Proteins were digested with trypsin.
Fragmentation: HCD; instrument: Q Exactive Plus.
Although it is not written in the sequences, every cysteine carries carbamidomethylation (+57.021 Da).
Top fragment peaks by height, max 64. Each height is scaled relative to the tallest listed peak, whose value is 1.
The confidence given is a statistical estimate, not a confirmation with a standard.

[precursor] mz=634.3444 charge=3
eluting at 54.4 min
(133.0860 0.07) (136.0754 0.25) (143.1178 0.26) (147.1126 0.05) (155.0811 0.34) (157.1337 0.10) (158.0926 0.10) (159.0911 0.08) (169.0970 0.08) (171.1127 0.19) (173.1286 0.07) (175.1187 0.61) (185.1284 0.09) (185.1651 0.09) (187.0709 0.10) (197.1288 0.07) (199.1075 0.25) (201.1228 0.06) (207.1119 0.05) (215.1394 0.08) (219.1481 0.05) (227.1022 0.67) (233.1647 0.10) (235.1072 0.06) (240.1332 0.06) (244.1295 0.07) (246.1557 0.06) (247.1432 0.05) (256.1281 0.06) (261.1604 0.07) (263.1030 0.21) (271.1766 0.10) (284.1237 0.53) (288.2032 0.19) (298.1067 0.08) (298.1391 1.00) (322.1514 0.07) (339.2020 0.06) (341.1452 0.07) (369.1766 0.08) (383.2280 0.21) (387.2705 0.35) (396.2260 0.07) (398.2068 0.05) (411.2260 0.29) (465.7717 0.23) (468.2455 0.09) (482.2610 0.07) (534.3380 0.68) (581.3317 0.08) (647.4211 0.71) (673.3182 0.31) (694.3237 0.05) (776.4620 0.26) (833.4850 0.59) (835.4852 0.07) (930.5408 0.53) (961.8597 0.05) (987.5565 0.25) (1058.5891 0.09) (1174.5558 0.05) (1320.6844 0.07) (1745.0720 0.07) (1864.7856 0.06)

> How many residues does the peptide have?
Its length is 18 residues.

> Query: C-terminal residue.
Arginine [R].

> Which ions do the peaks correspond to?
- 175.1187: y1 +R
- 288.2032: y2 +L
- 387.2705: y3 +V
- 534.3380: y4 +F
- 647.4211: y5 +L
- 776.4620: y6 +E
- 833.4850: y7 +G
- 930.5408: y8 +P
- 465.7717: y8^2
- 987.5565: y9 +G
- 1058.5891: y10 +A
- 1320.6844: y12 +FD
- 171.1127: b2 +VA
- 468.2455: b5 +PEA
- 581.3317: b6 +I
- 158.0926: y1-17
- 271.1766: y2-17
- 143.1178: a2
- 155.0811: int(GP)
- 157.1337: int(AI-28)
- 169.0970: int(AP)
- 185.1284: int(AI)
- 187.0709: int(DA)
- 199.1075: int(PE-28)
- 219.1481: int(FV-28)
- 227.1022: int(PE)
- 233.1647: int(IF-28)
- 235.1072: int(FD-28)
- 247.1432: int(FV)
- 261.1604: int(IF)
- 263.1030: int(FD)
- 284.1237: int(PGE)
- 298.1391: int(APE)
- 341.1452: int(DAGP)
- 369.1766: int(APEA)
- 673.3182: int(PEAIFD)

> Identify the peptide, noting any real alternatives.
1) VAPEAIFDAGPGELFVLR - 99%

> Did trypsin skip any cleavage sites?
Missed cleavages: none.

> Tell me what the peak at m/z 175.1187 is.
The ion y1 accounts for m/z 175.1187: the last residue (R), charge 1+.

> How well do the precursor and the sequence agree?
Expected m/z 634.3438; deviation +1.0 ppm.